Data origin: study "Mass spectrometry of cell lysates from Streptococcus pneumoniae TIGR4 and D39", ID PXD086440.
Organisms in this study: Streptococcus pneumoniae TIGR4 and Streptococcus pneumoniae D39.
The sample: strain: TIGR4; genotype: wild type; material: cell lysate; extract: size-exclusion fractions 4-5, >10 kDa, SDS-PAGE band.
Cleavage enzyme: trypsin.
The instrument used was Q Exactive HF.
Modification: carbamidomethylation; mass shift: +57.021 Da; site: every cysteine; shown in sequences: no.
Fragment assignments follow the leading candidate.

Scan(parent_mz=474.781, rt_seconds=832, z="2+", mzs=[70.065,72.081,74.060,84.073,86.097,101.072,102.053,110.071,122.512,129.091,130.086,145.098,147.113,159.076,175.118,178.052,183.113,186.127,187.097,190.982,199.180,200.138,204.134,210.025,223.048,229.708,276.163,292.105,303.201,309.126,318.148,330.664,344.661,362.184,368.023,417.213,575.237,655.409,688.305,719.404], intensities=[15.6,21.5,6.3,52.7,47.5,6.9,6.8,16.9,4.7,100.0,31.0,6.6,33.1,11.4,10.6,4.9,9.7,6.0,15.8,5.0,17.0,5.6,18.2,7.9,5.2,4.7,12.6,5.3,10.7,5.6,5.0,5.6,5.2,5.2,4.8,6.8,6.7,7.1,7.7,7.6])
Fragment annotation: [(147.11, "y_1+"), (204.13, "y_2+"), (303.20, "y_3+"), (719.40, "y_7+"), (130.09, "y_1-NH3+"), (655.41, "y_7-CH4SO+"), (74.06, "a_1+"), (318.15, "internal GM[Oxidation]I"), (72.08, "imm(V)"), (86.10, "imm(L/I)")]
Putative IDs:
1) TKGM[Oxidation]IVVGK	confident
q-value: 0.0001; From protein: Glutamyl-tRNA(Gln) amidotransferase subunit A (gatA, Q04M41); Residues: 111-119; Species: Streptococcus pneumoniae; Measured neutral mass: 947.547 Da; Residues the ladder does not order: T1-K2, G3-V6